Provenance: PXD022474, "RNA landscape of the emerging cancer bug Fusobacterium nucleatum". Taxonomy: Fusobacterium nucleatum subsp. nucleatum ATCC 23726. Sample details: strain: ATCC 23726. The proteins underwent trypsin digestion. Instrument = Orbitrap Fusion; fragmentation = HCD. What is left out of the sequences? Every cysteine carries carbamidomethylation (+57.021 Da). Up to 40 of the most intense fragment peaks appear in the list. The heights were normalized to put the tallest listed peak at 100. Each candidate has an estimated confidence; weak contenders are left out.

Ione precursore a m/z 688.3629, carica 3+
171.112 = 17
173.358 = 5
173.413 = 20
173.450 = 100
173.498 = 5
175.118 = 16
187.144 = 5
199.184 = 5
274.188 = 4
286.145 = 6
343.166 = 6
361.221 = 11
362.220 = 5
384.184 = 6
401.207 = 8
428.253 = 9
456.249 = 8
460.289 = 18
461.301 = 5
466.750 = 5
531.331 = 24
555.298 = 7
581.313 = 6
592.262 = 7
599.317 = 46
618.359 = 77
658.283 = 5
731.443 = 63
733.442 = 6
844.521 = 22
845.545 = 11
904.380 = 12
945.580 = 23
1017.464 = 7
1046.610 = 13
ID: VAN[Deamidated]GIADDM[Oxidation]LTTIISAVSVR
How sure: 0.90
Could also be: VAN[Deamidated]GIADDM[Oxidation]LTTILSAVSVR [0.05]
The sequence fits with Ile and with Leu.
Modified residues: deamidation on N3 and oxidation on M9
Calculated monoisotopic mass: 2062.0616 Da
Precursor error: +2.5 ppm
Bond coverage: 15 of 19
Organism: Fusobacterium nucleatum
Fragment assignments (top candidate):
- 175.118: y1 +R
- 274.188: y2 +V
- 361.221: y3 +S
- 460.289: y4 +V
- 531.331: y5 +A
- 618.359: y6 +S
- 731.443: y7 +I
- 844.521: y8 +I
- 945.580: y9 +T
- 1046.610: y10 +T
- 171.112: b2 +VA
- 286.145: b3 +N[Deamidated]
- 343.166: b4 +G
- 456.249: b5 +I
- 904.380: b9
- 1017.464: b10 +L
- 428.253: a5